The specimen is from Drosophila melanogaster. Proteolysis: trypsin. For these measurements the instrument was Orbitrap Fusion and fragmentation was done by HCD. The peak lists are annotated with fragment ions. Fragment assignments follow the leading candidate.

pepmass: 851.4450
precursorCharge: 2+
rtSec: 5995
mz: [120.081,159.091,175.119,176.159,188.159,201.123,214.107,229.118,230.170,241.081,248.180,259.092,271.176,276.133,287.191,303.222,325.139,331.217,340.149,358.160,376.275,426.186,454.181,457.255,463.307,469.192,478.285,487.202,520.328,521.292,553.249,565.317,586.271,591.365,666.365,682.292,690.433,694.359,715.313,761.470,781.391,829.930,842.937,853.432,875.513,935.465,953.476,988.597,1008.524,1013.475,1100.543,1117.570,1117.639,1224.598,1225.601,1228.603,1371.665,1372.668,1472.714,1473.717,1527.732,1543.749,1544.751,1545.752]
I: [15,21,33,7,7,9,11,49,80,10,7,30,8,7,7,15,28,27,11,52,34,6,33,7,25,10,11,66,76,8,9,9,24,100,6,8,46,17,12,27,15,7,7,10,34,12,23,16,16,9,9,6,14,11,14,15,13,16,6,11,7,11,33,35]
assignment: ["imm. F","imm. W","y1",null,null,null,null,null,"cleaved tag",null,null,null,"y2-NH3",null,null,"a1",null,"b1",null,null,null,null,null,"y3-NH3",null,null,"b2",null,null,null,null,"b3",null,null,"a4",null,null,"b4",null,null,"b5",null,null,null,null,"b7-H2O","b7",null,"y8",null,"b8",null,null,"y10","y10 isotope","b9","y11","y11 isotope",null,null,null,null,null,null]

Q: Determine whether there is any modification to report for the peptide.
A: Yes; a TMT 6/10/11-plex tag on the N-terminus.

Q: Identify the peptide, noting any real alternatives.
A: {"(+229.16)-TFSESATFQWLR": "99%"}

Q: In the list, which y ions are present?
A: y1, y8, y10 and y11.